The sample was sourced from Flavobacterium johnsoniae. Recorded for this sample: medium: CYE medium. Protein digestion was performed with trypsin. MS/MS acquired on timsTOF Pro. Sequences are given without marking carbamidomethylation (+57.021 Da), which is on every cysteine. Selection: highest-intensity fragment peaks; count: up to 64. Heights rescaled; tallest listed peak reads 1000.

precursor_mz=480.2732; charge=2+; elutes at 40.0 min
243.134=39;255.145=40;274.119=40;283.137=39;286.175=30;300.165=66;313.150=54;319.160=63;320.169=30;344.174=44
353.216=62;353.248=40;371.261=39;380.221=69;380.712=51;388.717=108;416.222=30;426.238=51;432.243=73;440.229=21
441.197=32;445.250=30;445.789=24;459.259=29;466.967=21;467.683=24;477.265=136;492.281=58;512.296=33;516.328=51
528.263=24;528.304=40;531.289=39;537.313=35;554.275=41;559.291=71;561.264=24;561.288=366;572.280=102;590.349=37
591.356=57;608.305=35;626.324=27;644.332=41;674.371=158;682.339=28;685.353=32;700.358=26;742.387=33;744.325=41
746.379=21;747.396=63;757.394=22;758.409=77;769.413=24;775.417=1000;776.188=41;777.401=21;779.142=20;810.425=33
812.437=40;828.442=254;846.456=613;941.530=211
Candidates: {"IATLEIDGK": "99%"}
Modified residues: none | Elemental formula: C42H74N10O15 | Error: -1.7 ppm | Bonds covered: 6 of 8 | Observed mass: 958.532 Da | Stretches of unproven order: D7-K9
Peak labels:
243.134=39 int LE;255.145=40 none;274.119=40 none;283.137=39 none;286.175=30 b3;300.165=66 none;313.150=54 none;319.160=63 y3;320.169=30 none;344.174=44 none
353.216=62 none;353.248=40 none;371.261=39 none;380.221=69 none;380.712=51 none;388.717=108 none;416.222=30 none;426.238=51 none;432.243=73 y4;440.229=21 none
441.197=32 none;445.250=30 none;445.789=24 none;459.259=29 none;466.967=21 none;467.683=24 none;477.265=136 none;492.281=58 none;512.296=33 none;516.328=51 none
528.263=24 none;528.304=40 b5;531.289=39 none;537.313=35 none;554.275=41 none;559.291=71 none;561.264=24 none;561.288=366 y5;572.280=102 none;590.349=37 none
591.356=57 none;608.305=35 none;626.324=27 none;644.332=41 none;674.371=158 y6;682.339=28 none;685.353=32 none;700.358=26 none;742.387=33 none;744.325=41 none
746.379=21 none;747.396=63 none;757.394=22 none;758.409=77 none;769.413=24 none;775.417=1000 y7;776.188=41 none;777.401=21 none;779.142=20 none;810.425=33 none
812.437=40 none;828.442=254 y8-18;846.456=613 y8;941.530=211 none